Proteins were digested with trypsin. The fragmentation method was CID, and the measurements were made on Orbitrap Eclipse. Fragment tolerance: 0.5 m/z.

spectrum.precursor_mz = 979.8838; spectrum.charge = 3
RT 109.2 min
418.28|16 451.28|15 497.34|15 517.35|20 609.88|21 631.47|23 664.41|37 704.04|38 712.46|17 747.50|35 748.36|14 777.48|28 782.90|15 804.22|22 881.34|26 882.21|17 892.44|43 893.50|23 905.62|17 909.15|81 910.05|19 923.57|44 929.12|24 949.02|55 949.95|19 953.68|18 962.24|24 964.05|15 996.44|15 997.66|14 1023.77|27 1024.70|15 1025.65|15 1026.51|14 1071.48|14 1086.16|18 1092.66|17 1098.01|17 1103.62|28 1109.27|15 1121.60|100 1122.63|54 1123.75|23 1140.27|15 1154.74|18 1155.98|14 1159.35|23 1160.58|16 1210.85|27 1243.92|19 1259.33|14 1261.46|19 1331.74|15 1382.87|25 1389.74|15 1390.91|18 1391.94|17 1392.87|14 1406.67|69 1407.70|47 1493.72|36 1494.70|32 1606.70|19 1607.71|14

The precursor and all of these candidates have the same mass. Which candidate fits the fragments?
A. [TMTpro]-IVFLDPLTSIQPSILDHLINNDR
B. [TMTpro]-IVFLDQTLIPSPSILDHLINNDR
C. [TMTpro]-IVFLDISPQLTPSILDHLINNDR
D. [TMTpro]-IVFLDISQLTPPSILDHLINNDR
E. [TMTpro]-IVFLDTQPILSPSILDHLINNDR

Which one? E, [TMTpro]-IVFLDTQPILSPSILDHLINNDR.

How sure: 99%
Fragment ions:
418.28  b1
517.35  b2
664.41  b3
704.04  y12++
747.50  y13++
777.48  b4
804.22  y14++
881.34  y7
882.21  y7 isotope
892.44  b5
893.50  b5 isotope
909.15  y16++
964.05  y17-H2O++
996.44  y8
1023.77  y18++
1103.62  b7-H2O
1121.60  b7
1122.63  b7 isotope
1210.85  b19++
1331.74  b9
1406.67  y12
1407.70  y12 isotope
1493.72  y13
1494.70  y13 isotope
1606.70  y14
1607.71  y14 isotope